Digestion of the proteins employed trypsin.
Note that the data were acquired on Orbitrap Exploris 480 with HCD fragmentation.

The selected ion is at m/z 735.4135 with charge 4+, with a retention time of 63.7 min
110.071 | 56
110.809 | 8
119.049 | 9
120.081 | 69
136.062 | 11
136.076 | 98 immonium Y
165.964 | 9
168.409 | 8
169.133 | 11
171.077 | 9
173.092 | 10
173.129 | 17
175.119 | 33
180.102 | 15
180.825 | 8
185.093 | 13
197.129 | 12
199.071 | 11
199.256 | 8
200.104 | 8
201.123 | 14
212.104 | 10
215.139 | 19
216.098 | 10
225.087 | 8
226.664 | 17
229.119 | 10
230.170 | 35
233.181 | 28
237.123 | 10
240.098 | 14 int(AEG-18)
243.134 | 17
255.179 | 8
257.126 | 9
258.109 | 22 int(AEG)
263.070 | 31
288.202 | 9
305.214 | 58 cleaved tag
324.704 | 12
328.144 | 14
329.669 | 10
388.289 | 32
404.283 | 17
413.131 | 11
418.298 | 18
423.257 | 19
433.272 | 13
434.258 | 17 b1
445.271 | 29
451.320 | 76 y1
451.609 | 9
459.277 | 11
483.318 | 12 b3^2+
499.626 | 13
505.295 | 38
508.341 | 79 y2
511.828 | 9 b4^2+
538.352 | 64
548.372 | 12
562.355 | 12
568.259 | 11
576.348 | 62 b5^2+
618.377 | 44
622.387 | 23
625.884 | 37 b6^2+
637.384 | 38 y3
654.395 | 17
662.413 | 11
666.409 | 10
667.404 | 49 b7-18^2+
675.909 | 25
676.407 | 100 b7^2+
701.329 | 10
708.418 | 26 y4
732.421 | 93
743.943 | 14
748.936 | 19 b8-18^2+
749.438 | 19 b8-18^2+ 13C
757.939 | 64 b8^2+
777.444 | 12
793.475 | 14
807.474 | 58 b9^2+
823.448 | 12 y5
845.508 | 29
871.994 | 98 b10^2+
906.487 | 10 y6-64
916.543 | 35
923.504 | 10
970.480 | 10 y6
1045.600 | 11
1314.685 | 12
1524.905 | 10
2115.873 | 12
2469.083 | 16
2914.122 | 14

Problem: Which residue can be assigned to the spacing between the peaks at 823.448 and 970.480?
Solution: The residue matching the gap of 147.032 is methionine (M) with oxidation, residue mass 147.035.

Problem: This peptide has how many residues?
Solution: A total of 18 residues.

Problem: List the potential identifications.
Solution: (tmtpro)-EK(tmtpro)VGEVTYVELLM(ox)DAEGK(tmtpro) - 0.99

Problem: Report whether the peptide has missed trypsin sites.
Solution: Number missed: 1, directly after K2.

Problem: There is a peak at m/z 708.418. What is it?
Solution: The peak at m/z 708.418 comes from y4, that is, the last 4 residues (AEGK), charge 1+.

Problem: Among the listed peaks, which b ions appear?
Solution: b1, b3, b4, b5, b6, b7, b8, b9 and b10.

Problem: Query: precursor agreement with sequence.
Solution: The error is +2.0 ppm, given a calculated m/z of 735.4120.